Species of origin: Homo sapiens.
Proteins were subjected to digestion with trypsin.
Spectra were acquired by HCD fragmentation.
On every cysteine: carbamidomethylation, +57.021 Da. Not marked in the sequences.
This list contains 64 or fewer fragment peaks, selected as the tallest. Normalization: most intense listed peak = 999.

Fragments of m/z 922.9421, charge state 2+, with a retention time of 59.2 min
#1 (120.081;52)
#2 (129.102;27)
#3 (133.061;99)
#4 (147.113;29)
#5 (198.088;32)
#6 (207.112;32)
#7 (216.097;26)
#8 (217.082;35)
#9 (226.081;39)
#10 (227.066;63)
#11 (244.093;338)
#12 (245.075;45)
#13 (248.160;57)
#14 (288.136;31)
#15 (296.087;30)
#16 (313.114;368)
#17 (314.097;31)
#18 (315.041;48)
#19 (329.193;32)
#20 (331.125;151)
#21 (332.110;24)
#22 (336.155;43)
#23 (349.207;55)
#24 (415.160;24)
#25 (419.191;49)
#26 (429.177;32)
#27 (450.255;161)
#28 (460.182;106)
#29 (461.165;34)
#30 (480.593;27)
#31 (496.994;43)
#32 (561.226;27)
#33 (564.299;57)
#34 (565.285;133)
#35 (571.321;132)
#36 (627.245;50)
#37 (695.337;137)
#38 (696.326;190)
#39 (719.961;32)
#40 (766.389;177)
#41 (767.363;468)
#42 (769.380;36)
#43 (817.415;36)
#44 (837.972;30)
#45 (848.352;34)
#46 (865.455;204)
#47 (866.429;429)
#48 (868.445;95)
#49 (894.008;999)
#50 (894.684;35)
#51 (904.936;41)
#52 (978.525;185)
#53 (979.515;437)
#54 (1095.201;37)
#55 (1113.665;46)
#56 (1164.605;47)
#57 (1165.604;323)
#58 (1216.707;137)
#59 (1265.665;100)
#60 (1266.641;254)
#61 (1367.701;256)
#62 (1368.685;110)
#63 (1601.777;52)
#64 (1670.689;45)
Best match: DQSFTTWLVAMN[Deamidated]TTTK
P(correct): 99%
Mods: deamidation on N12 | Formula: C81H125N19O28S | Calculated mass: 1843.8662 Da | Intensity explained: 56% | Backbone bonds with an ion: 14 of 15 | Order taken from the database: D1-Q2
Fragment ions:
#1 (120.081;52) [imm. F]
#2 (129.102;27) [y1-H2O+]
#3 (133.061;99) [unknown]
#4 (147.113;29) [y1+]
#5 (198.088;32) [unknown]
#6 (207.112;32) [unknown]
#7 (216.097;26) [a2+]
#8 (217.082;35) [int(N[Deamidated]T)]
#9 (226.081;39) [b2-H2O+]
#10 (227.066;63) [b2-NH3+]
#11 (244.093;338) [b2+]
#12 (245.075;45) [unknown]
#13 (248.160;57) [y2+]
#14 (288.136;31) [int(TW)]
#15 (296.087;30) [unknown]
#16 (313.114;368) [b3-H2O+]
#17 (314.097;31) [b3-NH3+]
#18 (315.041;48) [unknown]
#19 (329.193;32) [unknown]
#20 (331.125;151) [b3+]
#21 (332.110;24) [unknown]
#22 (336.155;43) [int(SFT)]
#23 (349.207;55) [y3+]
#24 (415.160;24) [unknown]
#25 (419.191;49) [unknown]
#26 (429.177;32) [unknown]
#27 (450.255;161) [y4+]
#28 (460.182;106) [b4-H2O+]
#29 (461.165;34) [b4-NH3+]
#30 (480.593;27) [unknown]
#31 (496.994;43) [unknown]
#32 (561.226;27) [b5-H2O+]
#33 (564.299;57) [unknown]
#34 (565.285;133) [y5+]
#35 (571.321;132) [unknown]
#36 (627.245;50) [unknown]
#37 (695.337;137) [unknown]
#38 (696.326;190) [y6+]
#39 (719.961;32) [unknown]
#40 (766.389;177) [unknown]
#41 (767.363;468) [y7+]
#42 (769.380;36) [unknown]
#43 (817.415;36) [unknown]
#44 (837.972;30) [unknown]
#45 (848.352;34) [b7-H2O+]
#46 (865.455;204) [unknown]
#47 (866.429;429) [y8+]
#48 (868.445;95) [unknown]
#49 (894.008;999) [unknown]
#50 (894.684;35) [unknown]
#51 (904.936;41) [unknown]
#52 (978.525;185) [unknown]
#53 (979.515;437) [y9+]
#54 (1095.201;37) [unknown]
#55 (1113.665;46) [unknown]
#56 (1164.605;47) [unknown]
#57 (1165.604;323) [y10+]
#58 (1216.707;137) [unknown]
#59 (1265.665;100) [unknown]
#60 (1266.641;254) [y11+]
#61 (1367.701;256) [y12+]
#62 (1368.685;110) [unknown]
#63 (1601.777;52) [y14+]
#64 (1670.689;45) [unknown]